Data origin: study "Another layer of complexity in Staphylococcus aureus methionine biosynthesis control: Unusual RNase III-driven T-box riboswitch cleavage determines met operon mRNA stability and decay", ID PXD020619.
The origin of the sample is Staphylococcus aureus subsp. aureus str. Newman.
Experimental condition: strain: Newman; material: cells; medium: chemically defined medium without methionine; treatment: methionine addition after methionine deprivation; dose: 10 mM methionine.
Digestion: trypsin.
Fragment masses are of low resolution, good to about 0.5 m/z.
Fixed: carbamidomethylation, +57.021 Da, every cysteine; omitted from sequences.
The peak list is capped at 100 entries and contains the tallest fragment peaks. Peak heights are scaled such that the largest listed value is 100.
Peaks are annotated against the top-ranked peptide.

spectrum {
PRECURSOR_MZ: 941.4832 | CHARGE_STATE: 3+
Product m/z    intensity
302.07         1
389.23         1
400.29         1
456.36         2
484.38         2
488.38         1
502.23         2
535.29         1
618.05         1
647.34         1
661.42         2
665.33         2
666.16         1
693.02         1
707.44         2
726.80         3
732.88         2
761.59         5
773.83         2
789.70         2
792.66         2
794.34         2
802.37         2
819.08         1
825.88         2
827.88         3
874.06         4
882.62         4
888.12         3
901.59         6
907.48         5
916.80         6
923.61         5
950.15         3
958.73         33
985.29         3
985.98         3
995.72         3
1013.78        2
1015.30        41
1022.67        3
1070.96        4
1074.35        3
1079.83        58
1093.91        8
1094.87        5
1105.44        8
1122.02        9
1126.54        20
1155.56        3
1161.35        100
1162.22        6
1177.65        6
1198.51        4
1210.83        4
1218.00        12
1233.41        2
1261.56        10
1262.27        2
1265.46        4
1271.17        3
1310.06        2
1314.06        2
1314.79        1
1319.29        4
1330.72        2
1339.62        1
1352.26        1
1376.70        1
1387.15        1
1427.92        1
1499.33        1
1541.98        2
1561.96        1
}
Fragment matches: 761.59 y6, 794.34 b7, 907.48 b8, 958.73 y16^2, 1015.30 y17^2, 1022.67 b18-H2O^2, 1079.83 y18^2, 1122.02 y9, 1161.35 y19^2, 1218.00 y20^2, 1261.56 y21^2
Match: DADSLYEIPLQLSQQNMDDIVIK[Label:13C(6)15N(2)]R[Label:13C(6)15N(4)]
Chance of being right: 90%
Modifications: a heavy SILAC label on K23 and a heavy SILAC label on R24 | Elemental formula: C109[13C]12H198N26[15N]6O42S | Calculated monoisotopic mass: 2821.4287 Da | Cleavages seen: 8 of 23 | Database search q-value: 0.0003 | Organism: Staphylococcus aureus | Precursor neutral mass: 2821.428 Da